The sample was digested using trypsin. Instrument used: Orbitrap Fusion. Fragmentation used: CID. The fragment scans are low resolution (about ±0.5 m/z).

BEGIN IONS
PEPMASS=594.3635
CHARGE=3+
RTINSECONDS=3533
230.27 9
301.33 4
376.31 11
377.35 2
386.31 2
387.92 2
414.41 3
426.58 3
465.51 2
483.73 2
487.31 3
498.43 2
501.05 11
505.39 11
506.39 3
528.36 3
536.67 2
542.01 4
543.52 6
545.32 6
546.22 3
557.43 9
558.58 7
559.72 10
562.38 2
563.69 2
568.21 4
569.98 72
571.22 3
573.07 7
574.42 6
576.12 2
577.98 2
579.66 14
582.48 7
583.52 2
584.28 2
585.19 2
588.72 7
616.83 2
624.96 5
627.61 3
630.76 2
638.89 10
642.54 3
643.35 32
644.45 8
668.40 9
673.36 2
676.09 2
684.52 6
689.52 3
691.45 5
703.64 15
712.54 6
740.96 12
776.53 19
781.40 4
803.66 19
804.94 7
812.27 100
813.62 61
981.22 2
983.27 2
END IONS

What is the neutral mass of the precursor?
1780.069 Da, where the mass equals 3 times (m/z − 1.00728).

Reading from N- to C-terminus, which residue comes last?
Lysine (K).

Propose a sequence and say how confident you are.
[+229.1629]-ALNDK[+229.1629]LYEK[+229.1629], high

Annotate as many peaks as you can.
b1 301.33, y1 376.31, y1 13C 377.35, a2 386.31, b2 414.41, y2-H2O 487.31, b5++ 501.05, y2 505.39, y2 13C 506.39, b3 528.36, b6++ 557.43, y5++ 569.98, y6++ 627.61, b7++ 638.89, b4 643.35, b4 13C 644.45, y3 668.40, y7++ 684.52, b8++ 703.64, y8++ 740.96, y4 781.40

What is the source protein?
Protein VAC14 homolog (VAC14, Q08AM6), residues 17 to 25.

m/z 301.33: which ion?
mz=301.33; ion=b1; description=the first residue (A), charge 1+